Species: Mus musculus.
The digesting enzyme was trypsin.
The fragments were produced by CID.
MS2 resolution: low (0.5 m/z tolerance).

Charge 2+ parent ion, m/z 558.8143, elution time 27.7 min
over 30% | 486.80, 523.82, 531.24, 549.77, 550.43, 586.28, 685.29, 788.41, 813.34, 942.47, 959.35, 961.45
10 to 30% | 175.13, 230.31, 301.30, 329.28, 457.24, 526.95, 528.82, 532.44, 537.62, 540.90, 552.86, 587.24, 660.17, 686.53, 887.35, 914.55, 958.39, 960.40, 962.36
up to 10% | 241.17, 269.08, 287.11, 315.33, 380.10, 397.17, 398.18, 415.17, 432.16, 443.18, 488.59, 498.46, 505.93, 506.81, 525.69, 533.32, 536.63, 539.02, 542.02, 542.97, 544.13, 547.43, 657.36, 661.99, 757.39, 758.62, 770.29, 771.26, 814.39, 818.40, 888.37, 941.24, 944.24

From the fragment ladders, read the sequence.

The precursor ion at m/z 558.8143 carries charge 2+, so its neutral mass is 1115.614 Da.

y series, read from the C-terminus, beginning at water plus a proton (19.018):
y1 175.13: +156.11 = R
y3 432.16: +257.03 = tentatively A + W, or C(+57.02) + P, or E + Q, or R + T, order unknown
y4 531.24: +99.08 = V
y5 660.17: +128.93 = E
y6 788.41: +128.24 = Q
Last y ion to whole peptide (MH+): 328.21 = V with the terminal +229.16

b series from the N-terminal end, starting value H+ (1.007):
b1 329.28: +328.27 = V with the terminal +229.16
b2 457.24: +127.96 = Q
b3 586.28: +129.04 = E
b4 685.29: +99.01 = V
b5 813.34: +128.05 = Q
b6 942.47: +129.13 = E
Delta (MH+ - H2O - last b): 156.14 = R

(tmt)-VQEVQER matches; calculated mass 1115.614 Da.

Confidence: firm
Labelled peaks:
ion	m/z
y_1	175.13
y_2-NH3	287.11
a_1	301.30
b_1	329.28
y_3-NH3	415.17
y_3	432.16
b_2	457.24
y_4	531.24
p-H2O 2+	549.77
b_3	586.28
b_3 isotope	587.24
a_4	657.36
y_5	660.17
b_4	685.29
y_6-H2O	770.29
y_6	788.41
b_5	813.34
b_5 isotope	814.39
b_6	942.47